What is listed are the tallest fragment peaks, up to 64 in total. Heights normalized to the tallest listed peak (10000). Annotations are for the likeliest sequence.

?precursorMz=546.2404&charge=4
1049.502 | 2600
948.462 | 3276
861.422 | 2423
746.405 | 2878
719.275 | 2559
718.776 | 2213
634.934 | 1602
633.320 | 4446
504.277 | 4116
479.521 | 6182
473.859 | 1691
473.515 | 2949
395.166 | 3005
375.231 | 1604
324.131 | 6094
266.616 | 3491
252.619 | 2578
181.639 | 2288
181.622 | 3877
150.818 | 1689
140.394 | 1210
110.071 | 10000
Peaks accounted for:
ion	m/z
imm. H	110.071
b5++	266.616
b3	324.131
y3	375.231
b4	395.166
b13+++	479.521
y4	504.277
y5	633.320
b13++	718.776
b13++ iso1	719.275
y6	746.405
y7	861.422
y8	948.462
y9	1049.502
Candidate: HADAHDFDSHTSDLEEISR
Match confidence: confident
Close rivals: n/a
Mods: none | Calculated mass: 2180.9359 Da | Error: -1.6 ppm | Backbone bonds with an ion: 10 of 18 | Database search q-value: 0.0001 | Precursor neutral mass: 2180.932 Da | Order not fixed by the main ion series: H1-D3, D6-H10, I17-R19

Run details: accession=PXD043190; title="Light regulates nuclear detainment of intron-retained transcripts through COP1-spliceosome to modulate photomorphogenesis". The sample comes from Arabidopsis thaliana. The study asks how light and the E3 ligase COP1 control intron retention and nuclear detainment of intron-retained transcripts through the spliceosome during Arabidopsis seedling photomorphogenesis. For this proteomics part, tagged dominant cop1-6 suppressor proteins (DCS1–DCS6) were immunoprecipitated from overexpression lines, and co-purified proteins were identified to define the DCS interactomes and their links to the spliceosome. Proteins were digested with trypsin. The instrument in this experiment was Orbitrap Fusion; ions were fragmented by HCD.